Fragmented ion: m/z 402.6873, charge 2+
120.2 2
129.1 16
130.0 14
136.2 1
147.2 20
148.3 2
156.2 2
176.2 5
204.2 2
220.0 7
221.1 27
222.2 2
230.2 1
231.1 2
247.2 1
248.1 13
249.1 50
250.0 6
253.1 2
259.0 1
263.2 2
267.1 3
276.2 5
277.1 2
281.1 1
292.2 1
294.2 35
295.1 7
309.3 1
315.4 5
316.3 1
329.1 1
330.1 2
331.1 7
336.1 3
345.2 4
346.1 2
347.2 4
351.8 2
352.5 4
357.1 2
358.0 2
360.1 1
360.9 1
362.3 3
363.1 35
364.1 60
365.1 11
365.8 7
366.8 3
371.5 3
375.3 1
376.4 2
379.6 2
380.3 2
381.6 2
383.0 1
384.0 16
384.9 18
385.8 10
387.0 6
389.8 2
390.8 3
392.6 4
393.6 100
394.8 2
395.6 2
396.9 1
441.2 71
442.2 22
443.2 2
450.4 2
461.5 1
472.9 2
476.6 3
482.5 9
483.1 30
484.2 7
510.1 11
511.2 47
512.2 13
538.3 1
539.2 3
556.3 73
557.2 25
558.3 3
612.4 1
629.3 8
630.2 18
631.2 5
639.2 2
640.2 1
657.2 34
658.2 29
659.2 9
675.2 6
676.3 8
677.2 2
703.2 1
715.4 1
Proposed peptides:
1) QGHTSM[+15.9949]K (80%)
2) another sequence or form (20%)
Peak identities:
393.6 → precursor-H2O^2
511.2 → b5
294.2 → y2
147.2 → y1
129.1 → y1-H2O
512.2 → b5 isotope
676.3 → y6
276.2 → y2-H2O
677.2 → y6 isotope

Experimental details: The sample originates from Mus musculus. Sample conditions: strain: JAWS II; extract: TiO2 phosphopeptide enrichment. Acquisition was done on LTQ Orbitrap Elite. Expect fragment mass errors of up to 0.5 m/z.